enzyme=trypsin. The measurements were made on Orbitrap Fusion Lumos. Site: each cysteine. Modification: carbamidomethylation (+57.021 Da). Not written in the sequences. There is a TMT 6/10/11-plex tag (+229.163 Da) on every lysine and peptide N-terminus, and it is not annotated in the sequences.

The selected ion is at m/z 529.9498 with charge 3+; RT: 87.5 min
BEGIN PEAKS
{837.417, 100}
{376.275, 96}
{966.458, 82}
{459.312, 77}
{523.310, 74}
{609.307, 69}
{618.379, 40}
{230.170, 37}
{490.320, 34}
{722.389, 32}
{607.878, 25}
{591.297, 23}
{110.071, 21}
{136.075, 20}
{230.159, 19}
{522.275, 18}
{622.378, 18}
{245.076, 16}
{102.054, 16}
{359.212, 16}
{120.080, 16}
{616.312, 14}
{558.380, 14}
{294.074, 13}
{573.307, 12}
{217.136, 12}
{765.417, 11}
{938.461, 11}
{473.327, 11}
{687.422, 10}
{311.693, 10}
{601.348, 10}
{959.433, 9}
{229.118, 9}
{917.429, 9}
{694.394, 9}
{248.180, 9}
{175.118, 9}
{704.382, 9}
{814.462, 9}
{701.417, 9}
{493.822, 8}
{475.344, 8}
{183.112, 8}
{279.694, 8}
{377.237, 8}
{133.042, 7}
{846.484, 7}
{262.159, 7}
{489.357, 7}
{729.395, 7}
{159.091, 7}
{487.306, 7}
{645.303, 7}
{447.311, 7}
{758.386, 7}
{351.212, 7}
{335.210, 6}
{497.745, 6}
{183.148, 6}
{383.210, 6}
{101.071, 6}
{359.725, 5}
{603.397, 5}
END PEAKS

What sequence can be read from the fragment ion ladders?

The neutral mass calculated from the precursor m/z 529.9498 and charge 3+ is 1586.828 Da.

y ladder, read from the C-terminal end, beginning with water plus a proton (19.018):
y1 376.275: +357.257 = K(+229.16)
y2 523.310: +147.035 = M(+15.99)
y3 622.378: +99.068 = V
The whole peptide (MH+) lies 965.46 above the last y ion, matching a stretch that the mass alone does not identify

Beginning at a proton (1.007), read the b ions from the N-terminus:
b1 359.212: +358.205 = E with the terminal +229.16
b2 522.275: +163.063 = Y
b3 609.307: +87.032 = S
b4 722.389: +113.082 = L/I
b5 837.417: +115.028 = D
b6 966.458: +129.041 = E
End of the b ladder to MH+ - H2O: 603.37 = a stretch that the mass alone does not identify

Assigned peptide EYSLDEVM(ox)K, theoretical mass 1586.827 Da. The steps do not tell L from I, so the letters chosen there are not shown by the ladders.

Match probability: 99%
Peak labels:
y1 +K	376.275
y2 +M(ox)	523.310
y2++	262.159
y3 +V	622.378
y3++	311.693
b1 +E	359.212
b2 +Y	522.275
b3 +S	609.307
b4 +L	722.389
b5 +D	837.417
b6 +E	966.458
y2-CH4SO	459.312
y2-CH4SO++	230.159
y3-CH4SO	558.380
y3-CH4SO++	279.694
y4-CH4SO	687.422
b3-H2O	591.297
b4-H2O	704.382
a4	694.394
a6	938.461
internal-LD	229.118
internal-DE	245.076
immonium E	102.054
immonium Y	136.075
cleaved tag	230.170